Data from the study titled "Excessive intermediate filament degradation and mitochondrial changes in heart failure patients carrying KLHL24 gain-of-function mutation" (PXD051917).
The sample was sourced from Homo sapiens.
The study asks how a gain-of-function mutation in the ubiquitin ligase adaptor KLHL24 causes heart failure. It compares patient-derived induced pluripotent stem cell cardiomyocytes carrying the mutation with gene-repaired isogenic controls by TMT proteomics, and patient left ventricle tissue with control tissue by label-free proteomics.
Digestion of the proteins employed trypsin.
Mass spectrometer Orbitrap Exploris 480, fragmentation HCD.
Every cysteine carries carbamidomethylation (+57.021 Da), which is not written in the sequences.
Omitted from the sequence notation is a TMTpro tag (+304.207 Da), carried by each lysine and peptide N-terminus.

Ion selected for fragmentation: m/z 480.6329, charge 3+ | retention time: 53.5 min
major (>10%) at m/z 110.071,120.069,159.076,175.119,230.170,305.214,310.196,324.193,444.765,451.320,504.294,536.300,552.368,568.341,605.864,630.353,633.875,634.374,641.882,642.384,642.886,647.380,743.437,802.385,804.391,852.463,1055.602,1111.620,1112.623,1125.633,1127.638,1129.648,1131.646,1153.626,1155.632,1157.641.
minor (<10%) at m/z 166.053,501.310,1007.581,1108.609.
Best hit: RGELQTK
Probability correct: 95%
Intensity explained: 19%; Cleavages seen: 3 of 6; Source protein: Zinc finger CCCH domain-containing protein 11A (ZC3H11A, O75152); Taxon: Homo sapiens
Peak labels: {"y1": 451.320, "y2": 552.368, "b3": 647.380, "b3++": 324.193, "b5++": 444.765, "b2-NH3": 501.310, "b3-NH3": 630.353, "b4-NH3": 743.437, "whole tag": 305.214}